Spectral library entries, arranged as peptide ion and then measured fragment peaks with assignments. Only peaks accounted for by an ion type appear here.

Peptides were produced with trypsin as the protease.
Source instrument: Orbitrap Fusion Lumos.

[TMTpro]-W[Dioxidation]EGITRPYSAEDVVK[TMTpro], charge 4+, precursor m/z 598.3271
275.698	3	y2^2+
305.214	3	whole tag
316.113	1	int AED
451.319	59	y1
523.283	3	b1
540.292	4	b6^2+
550.387	38	y2
649.456	2	y3
652.325	2	b2
656.352	2	y9^2+
663.260	1	int PYSAED
670.350	3	b8^2+
704.864	4	b9-18^2+
709.346	7	b3
713.866	9	b9^2+
749.384	13	b10^2+
813.905	9	b11^2+
822.426	3	b4
862.419	3	b12-18^2+
871.419	100	b12^2+
920.954	6	b13^2+
Estimated confidence: 90%

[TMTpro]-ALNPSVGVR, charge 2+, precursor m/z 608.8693
257.159	6	y2-17
305.215	16	whole tag
314.183	18	y3-17
331.209	13	y3
348.256	11	a1
376.251	53	b1
413.252	7	y4-17
430.276	8	y4
440.253	8	int PSVGV
489.335	27	b2
575.379	8	a3
597.335	21	y6-17
603.377	100	b3
614.361	42	y6
711.377	14	y7-17
728.404	16	y7
759.467	7	a5
769.454	12	b5-18
787.463	24	b5
841.488	29	y8
868.524	7	b6-18
886.526	9	b6
943.553	13	b7
Estimated confidence: 99%

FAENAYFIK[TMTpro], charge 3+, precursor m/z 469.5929
120.080	45	imm F
136.075	29	imm Y
219.113	3	b2
226.082	2	int EN-18
244.093	3	int EN
297.118	3	int AEN-18
305.214	4	whole tag
315.129	9	int AEN
348.155	4	b3
349.150	8	int NAY
382.177	2	int AYF
386.166	8	int AENA
445.170	4	b4-17
451.319	100	y1
462.198	6	b4
516.208	4	b5-17
533.235	11	b5
564.403	34	y2
679.272	2	b6-17
696.298	3	b6
711.471	10	y3
Estimated confidence: 99%

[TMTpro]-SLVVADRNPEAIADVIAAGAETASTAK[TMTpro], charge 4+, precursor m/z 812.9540
305.214	5	whole tag
341.143	7	int NPE
451.320	46	y1
522.356	39	y2
623.402	19	y3
693.384	14	b10^2+
710.435	30	y4
728.909	34	b11^2+
781.469	9	y5
785.457	24	b12^2+
820.962	13	b13^2+
878.479	100	b14^2+
882.518	8	y6
928.013	65	b15^2+
984.560	27	b16^2+
1011.566	4	y7
1020.071	19	b17^2+
1055.589	13	b18^2+
1084.105	8	b19^2+
Estimated confidence: 99%